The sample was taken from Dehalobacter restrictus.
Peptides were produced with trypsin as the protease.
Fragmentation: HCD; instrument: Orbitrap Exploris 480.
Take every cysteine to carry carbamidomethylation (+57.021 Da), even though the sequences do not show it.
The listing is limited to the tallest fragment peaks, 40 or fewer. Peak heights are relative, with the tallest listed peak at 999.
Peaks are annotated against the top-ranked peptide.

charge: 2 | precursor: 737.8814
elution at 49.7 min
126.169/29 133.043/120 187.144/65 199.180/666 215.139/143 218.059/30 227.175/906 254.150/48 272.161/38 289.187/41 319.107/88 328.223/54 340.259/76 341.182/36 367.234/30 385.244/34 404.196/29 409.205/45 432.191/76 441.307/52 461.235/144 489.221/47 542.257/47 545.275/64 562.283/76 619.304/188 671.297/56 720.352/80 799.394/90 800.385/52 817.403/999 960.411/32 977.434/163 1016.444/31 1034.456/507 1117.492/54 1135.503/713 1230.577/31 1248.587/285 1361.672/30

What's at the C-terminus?
Lysine, i.e. K.

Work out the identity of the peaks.
461.235 y4, 562.283 y5 +T, 619.304 y6 +G, 720.352 y7 +T, 817.403 y8 +P, 409.205 y8^2, 977.434 y9 +C, 489.221 y9^2, 1034.456 y10 +G, 1135.503 y11 +T, 1248.587 y12 +I, 1361.672 y13 +L, 227.175 b2 +IL, 340.259 b3 +I, 441.307 b4 +T, 799.394 y8-H2O, 960.411 y9-NH3, 1016.444 y10-H2O, 1117.492 y11-H2O, 1230.577 y12-H2O, 199.180 a2, 187.144 IT-CO internal, 215.139 IT internal, 218.059 GC internal, 254.150 ITG-H2O internal, 272.161 ITG internal, 319.107 TGC internal, 328.223 LIT internal, 385.244 LITG internal, 432.191 ITGC internal, 542.257 PTGTGQ internal, 133.043 imm. C(cam)

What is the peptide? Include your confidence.
1. ILITGCPTGTGQEK (confidence 99%)

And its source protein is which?
2-hydroxyacyl-CoA dehydratase (GQ588_12615, A0A857DJ96), residues 239 to 252.

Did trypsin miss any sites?
No, none.

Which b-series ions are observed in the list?
b2, b3 and b4.